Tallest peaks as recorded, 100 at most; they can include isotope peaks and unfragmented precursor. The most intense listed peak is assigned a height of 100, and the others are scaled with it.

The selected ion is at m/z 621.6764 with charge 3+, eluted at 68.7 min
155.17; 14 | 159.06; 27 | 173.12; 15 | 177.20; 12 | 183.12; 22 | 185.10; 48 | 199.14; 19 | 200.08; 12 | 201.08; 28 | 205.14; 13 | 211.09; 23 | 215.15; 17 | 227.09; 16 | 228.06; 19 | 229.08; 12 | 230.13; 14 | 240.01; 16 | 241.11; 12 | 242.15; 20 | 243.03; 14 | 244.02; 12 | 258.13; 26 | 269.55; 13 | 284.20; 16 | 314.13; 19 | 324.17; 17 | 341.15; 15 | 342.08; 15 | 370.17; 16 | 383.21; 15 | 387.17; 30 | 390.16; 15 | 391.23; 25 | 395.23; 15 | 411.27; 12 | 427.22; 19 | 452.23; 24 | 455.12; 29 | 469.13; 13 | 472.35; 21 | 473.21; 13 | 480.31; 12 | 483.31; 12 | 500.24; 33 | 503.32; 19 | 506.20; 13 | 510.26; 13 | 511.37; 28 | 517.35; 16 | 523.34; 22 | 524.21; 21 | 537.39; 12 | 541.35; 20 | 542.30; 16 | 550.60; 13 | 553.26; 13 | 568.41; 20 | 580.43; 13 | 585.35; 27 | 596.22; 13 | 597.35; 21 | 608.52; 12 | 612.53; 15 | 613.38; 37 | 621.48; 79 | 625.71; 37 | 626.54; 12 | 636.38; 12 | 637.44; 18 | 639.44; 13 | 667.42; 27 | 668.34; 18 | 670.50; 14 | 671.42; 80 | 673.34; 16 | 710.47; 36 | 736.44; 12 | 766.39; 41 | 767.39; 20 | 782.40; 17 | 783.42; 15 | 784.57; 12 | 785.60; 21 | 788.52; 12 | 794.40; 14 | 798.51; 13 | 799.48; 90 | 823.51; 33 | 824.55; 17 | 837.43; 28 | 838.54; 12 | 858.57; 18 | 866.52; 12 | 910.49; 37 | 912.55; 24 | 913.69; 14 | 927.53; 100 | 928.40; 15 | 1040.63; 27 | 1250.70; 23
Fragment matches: 185.10 y1, 284.20 y2, 383.21 y3, 511.37 y4, 671.42 y5, 799.48 y6, 927.53 y7, 1040.63 y8, 1250.70 y10, 625.71 y10(2+), 258.13 b2, 387.17 b3, 500.24 b4, 613.38 b5, 710.47 b6, 823.51 b7, 782.40 y6-NH3, 910.49 y7-NH3, 230.13 a2, 585.35 a5, 824.55 b7 iso1, 928.40 y7 iso1
Candidate: WAELLPLLQQC[Carbamidomethyl]QVVR[Label:13C(6)15N(4)]
Probability: 99%
Alternatives: none close
Mods: carbamidomethylation on C11 and a heavy SILAC label on R15
Molecular formula: C78[13C]6H137N19[15N]4O22S
Precursor mass error: -2.0 ppm
Backbone bonds with an ion: 13 of 14
From protein: Ribonuclease inhibitor (RNH1, P13489)
Taxon: Homo sapiens
Measured neutral mass: 1862.007 Da
Order taken from the database: W1-A2

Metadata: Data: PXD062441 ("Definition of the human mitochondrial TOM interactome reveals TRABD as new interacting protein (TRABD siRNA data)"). The sample originates from Homo sapiens. Experimental condition: strain: HEK293 Flp-In T-REx; material: whole cell lysate; medium: SILAC DMEM high glucose with 10% dialyzed FBS; time: 72 h after siRNA transfection; silac mix: TRABD siRNA versus non-targeting siRNA. The sample was digested using trypsin. MS/MS on Orbitrap Ascend, fragmentation by HCD. MS2 resolution: low (0.5 m/z tolerance).